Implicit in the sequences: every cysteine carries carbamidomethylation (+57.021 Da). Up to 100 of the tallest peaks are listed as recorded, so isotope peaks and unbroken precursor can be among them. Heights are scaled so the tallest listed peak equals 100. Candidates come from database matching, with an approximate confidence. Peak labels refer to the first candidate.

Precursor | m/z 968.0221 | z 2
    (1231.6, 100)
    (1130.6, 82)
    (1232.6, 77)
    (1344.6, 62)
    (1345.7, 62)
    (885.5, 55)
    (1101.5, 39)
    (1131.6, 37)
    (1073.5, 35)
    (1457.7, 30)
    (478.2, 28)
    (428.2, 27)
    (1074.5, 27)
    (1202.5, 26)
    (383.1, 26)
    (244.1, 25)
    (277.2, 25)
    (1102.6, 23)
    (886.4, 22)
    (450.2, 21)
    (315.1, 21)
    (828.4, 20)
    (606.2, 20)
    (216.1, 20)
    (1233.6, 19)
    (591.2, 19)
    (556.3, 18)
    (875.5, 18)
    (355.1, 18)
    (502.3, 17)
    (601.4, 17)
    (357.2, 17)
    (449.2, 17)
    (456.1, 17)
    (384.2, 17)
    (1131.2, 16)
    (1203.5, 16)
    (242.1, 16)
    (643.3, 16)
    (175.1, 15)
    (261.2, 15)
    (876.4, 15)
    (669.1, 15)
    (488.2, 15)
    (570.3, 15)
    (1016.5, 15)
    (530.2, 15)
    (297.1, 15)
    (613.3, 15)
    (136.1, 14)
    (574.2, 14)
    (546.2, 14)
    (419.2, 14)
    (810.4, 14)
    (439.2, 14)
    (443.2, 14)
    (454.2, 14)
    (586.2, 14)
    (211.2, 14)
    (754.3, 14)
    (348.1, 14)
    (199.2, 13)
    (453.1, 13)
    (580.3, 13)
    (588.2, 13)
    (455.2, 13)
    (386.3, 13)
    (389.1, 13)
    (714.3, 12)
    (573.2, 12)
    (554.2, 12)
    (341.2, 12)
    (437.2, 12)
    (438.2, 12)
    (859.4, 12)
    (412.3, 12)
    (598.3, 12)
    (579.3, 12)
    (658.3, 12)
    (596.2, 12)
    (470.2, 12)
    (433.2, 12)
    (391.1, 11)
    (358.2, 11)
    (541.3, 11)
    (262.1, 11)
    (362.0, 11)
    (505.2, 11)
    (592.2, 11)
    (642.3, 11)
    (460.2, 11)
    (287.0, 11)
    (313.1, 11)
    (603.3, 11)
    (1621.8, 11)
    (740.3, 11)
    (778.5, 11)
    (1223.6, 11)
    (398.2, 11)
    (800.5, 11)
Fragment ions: 175.1 y1, 262.1 y2, 488.2 y4, 601.4 y5, 658.3 y6, 828.4 y8, 885.5 y9, 1016.5 y10, 1073.5 y11, 1130.6 y12, 1231.6 y13, 1344.6 y14, 1457.7 y15, 244.1 b3, 315.1 b4, 478.2 b5, 591.2 b6, 357.2 y3-H2O, 470.2 y4-H2O, 810.4 y8-H2O, 297.1 b4-H2O, 460.2 b5-H2O, 573.2 b6-H2O, 216.1 a3, 287.0 a4, 450.2 a5, 136.1 imm(Y), 886.4 y9 iso1, 1074.5 y11 iso1, 1232.6 y13 iso1, 1345.7 y14 iso1
First choice: GDAAYLITGGMGGLGLLISR
Match confidence: 99%
Molecular formula: C85H143N23O26S
Precursor mass error: +0.1 ppm
Bond coverage: 15 of 19
Source protein: Beta-ketoacyl synthase (Tery_3819, Q10Y11)
Position in protein: 2178-2197
Measured neutral mass: 1934.030 Da
Stretches of unproven order: G1-A3, G13-L14

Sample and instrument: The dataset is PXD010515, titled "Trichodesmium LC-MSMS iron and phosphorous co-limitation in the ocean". The sample was sourced from Trichodesmium erythraeum IMS101. Protease: trypsin. Run on Orbitrap Fusion. MS2 resolution: low (0.5 m/z tolerance).